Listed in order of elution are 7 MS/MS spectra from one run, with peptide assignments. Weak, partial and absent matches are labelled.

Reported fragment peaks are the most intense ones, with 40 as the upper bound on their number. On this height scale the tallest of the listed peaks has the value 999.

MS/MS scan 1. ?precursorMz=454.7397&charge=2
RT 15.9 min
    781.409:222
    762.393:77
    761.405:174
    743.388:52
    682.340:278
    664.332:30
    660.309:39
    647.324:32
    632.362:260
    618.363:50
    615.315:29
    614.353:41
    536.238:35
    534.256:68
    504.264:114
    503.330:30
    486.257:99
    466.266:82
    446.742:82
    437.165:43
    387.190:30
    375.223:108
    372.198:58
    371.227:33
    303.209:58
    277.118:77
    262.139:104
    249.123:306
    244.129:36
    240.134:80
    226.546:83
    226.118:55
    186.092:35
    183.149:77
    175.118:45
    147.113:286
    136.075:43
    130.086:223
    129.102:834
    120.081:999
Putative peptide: FEKEIDK [0.99]
Intensity explained: 72%; Source protein: ABC-type dipeptide transport system, periplasmic component (Ferpe_1837, H9UEE5); Location: 502-508; Peptide ends: one end was not made by the enzyme; Order taken from the database: none
Fragment annotation:
120.081,Imm-F
129.102,y1-H2O
130.086,y1-NH3
147.113,y1
244.129,y2-H2O
249.123,a2
262.139,y2
277.118,b2
371.227,KEI internal
372.198,y6-H2O 2+
375.223,y3
387.190,EKE internal
486.257,y4-H2O
504.264,y4
534.256,b4
614.353,y5-H2O
632.362,y5
743.388,y6-H2O
761.405,y6

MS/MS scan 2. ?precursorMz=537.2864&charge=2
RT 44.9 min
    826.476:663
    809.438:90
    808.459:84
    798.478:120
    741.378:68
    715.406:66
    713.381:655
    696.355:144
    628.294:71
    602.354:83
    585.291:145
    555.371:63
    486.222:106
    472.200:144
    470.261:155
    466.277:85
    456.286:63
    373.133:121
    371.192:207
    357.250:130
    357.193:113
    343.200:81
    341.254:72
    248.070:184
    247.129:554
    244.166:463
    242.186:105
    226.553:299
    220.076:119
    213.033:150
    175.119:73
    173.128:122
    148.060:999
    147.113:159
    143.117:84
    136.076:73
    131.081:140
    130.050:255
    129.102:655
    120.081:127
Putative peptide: SC[Carbamidomethyl]GDVVVLPK [0.60]
Fragment annotation:
129.102,y1-H2O
147.113,y1
220.076,a2
244.166,y2
248.070,b2
357.250,y3

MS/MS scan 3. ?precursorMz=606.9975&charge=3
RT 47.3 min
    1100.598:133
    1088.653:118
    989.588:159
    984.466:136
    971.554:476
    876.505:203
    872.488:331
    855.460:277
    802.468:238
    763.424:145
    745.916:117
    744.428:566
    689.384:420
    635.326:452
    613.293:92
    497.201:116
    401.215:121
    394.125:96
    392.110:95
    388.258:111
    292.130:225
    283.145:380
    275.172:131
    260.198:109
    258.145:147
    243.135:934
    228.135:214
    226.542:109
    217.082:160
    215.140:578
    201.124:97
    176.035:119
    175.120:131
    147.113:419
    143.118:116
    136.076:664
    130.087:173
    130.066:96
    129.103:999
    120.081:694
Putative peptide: FYQYQVILKPHPER with an M+1 precursor [0.99]
Intensity explained: 29%; Source protein: Glycine--tRNA ligase alpha subunit (glyQ, H9UCQ6); Location: 74-87; Order taken from the database: F1-Q5, P10-H11, P12-E13
Fragment annotation:
120.081,Imm-F
136.076,Imm-Y
175.120,y1
283.145,a2
401.215,y3
635.326,y5
745.916,y12-NH3 2+
763.424,y6
876.505,y7
989.588,y8
1088.653,y9

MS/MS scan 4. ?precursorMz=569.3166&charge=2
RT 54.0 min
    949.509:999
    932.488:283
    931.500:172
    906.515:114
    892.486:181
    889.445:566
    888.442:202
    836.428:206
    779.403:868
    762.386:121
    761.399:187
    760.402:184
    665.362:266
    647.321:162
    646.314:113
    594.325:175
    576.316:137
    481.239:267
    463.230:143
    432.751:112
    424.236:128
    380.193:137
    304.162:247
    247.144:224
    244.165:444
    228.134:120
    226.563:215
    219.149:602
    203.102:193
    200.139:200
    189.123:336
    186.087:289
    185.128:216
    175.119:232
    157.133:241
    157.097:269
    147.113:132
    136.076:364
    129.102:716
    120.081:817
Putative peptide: LEHTIANLGVA [0.99]
Intensity explained: 37%; Peptide ends: one end was not made by the enzyme; Order taken from the database: L1-H3, V10-A11
Fragment annotation:
189.123,y2
228.134,y3-H2O
380.193,b3
463.230,b4-H2O
481.239,b4
576.316,b5-H2O
594.325,b5
665.362,b6
761.399,b7-H2O
779.403,b7
892.486,b8
931.500,b9-H2O
932.488,b9-NH3
949.509,b9

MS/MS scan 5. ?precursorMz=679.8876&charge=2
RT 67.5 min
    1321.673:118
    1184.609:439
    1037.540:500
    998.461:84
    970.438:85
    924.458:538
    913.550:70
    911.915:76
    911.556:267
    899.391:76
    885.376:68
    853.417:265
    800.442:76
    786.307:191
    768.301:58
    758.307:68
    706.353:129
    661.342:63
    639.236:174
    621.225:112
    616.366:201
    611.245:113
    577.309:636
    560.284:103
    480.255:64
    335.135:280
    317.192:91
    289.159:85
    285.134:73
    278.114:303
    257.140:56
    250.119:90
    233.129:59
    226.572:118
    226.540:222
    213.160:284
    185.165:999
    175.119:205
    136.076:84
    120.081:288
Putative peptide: NYGIPVVPATSIK [0.65]
Fragment annotation:
136.076,Imm-Y
250.119,a2
278.114,b2
335.135,b3
616.366,y6
911.556,y9

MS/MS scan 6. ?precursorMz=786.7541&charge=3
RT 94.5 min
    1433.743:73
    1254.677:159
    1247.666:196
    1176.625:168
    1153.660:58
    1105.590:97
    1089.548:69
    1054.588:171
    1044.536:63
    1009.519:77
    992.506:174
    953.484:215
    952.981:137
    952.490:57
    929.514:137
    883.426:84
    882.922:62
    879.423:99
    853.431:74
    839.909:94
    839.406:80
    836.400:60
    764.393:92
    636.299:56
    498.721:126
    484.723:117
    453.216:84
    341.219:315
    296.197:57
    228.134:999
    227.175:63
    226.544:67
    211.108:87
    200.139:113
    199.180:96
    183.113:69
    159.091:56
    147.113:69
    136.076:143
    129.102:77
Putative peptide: LNIIAQSANWAAILDKETC[Carbamidomethyl]VK [0.99]
Intensity explained: 65%; Source protein: ABC-type dipeptide transport system, periplasmic component (Ferpe_0761, H9UBI5); Location: 203-223; Peptide ends: one end was not made by the enzyme; Order taken from the database: L1-N2, A5-Q6, S7-N9, E17-V20
Fragment annotation:
129.102,y1-H2O
147.113,y1
159.091,Imm-W
199.180,II-CO internal
200.139,a2
211.108,b2-NH3
227.175,II internal
228.134,b2
341.219,b3
636.299,y5
764.393,y6
853.431,y15 2+
879.423,y7
952.981,y17 2+
953.484,y17 2+ 13C
992.506,y8
1009.519,y18 2+
1105.590,y9
1176.625,y10
1247.666,y11
1433.743,y12

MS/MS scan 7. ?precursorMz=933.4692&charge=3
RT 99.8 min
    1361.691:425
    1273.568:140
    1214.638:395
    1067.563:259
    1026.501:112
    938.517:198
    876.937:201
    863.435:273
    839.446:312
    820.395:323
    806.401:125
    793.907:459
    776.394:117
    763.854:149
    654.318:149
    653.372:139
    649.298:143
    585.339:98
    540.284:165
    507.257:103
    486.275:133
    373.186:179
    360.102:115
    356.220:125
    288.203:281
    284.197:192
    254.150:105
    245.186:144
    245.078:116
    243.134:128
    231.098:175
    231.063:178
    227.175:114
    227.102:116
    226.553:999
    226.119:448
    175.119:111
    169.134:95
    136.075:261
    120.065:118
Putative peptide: LGLHEGAGQYC[Carbamidomethyl]SPVGLIILELVDDET [0.90]
Intensity explained: 27%; Source protein: Iron-only hydrogenase system regulator (Ferpe_0286, H9UA84); Location: 40-65; Peptide ends: one end was not made by the enzyme; Order taken from the database: L1-L3, H4-Q9, C11-S12, P13-G15, I18-E25
Fragment annotation:
120.065,y1
136.075,Imm-Y
231.098,y2-H2O
254.150,PVG internal
284.197,b3
356.220,ILE internal
360.102,DDE internal
763.854,b15 2+
820.395,b16 2+
863.435,b9
876.937,b17 2+
1026.501,b10
1273.568,b12

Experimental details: The material is from Fervidobacterium pennivorans DSM 9078. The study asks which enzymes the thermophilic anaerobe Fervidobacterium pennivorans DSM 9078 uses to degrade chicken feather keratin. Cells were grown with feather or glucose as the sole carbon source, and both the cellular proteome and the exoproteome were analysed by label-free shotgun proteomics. Sample details: strain: DSM 9078; genome: CP003260. Digestion of the proteins employed trypsin. MS instrument: Orbitrap Exploris 480.